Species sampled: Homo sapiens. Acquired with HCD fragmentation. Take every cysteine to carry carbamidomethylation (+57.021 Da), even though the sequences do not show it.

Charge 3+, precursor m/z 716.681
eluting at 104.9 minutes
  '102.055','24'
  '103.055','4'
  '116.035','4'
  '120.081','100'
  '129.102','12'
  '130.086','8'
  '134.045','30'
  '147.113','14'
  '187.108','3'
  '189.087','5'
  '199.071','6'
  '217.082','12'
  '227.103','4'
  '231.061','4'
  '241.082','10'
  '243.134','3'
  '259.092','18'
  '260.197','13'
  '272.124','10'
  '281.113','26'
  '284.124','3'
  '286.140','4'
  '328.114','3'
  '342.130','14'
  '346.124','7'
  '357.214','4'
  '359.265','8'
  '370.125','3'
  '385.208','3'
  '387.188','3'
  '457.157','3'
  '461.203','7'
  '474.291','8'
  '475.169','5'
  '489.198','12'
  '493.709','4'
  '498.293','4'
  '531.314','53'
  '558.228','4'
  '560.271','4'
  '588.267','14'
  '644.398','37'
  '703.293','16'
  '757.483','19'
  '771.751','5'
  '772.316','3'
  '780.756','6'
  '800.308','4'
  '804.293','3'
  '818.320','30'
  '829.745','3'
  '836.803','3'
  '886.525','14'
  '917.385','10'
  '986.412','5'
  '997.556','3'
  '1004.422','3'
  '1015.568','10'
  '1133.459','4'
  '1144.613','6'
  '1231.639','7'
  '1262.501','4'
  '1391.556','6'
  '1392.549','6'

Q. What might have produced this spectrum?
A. PEDFVDDVSEEELLGDVLK
Probability: 99%

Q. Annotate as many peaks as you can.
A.
- immonium F, 120.081
- y5, 531.314
- y6, 644.398
- b7, 818.320
- immonium E, 102.055
- y7, 757.483
- int. EE, 259.092
- b6, 703.293
- y1, 147.113
- y8, 886.525
- b5, 588.267
- b3, 342.130
- y2, 260.197
- b4, 489.198
- y1-18, 129.102
- int. SE, 217.082
- int. EE-18, 241.082
- b8, 917.385
- y9, 1015.568
- int. GDV, 272.124
- y4, 474.291
- y3, 359.265
- y1-17, 130.086
- int. SEE, 346.124
- a4, 461.203
- y11, 1231.639
- int. SE-18, 199.071
- b12 isotope, 1392.549
- b12, 1391.556
- y10, 1144.613
- int. SEEE, 475.169
- int. SE-28, 189.087
- b9-18, 986.412
- int. DD, 231.061
- a5, 560.271
- b2, 227.103
- b10, 1133.459
- b11, 1262.501
- int. LGD, 286.140
- b7-18, 800.308
- int. LGDV, 385.208
- int. SEE-18, 328.114
- b9, 1004.422
- int. VS, 187.108
- int. EL, 243.134
- y9-18, 997.556

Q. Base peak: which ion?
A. The ion immonium F accounts for m/z 120.081: the immonium ion of phenylalanine.

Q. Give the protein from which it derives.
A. Eukaryotic translation initiation factor 3 subunit B (EIF3B, P55884), residues 156 to 174.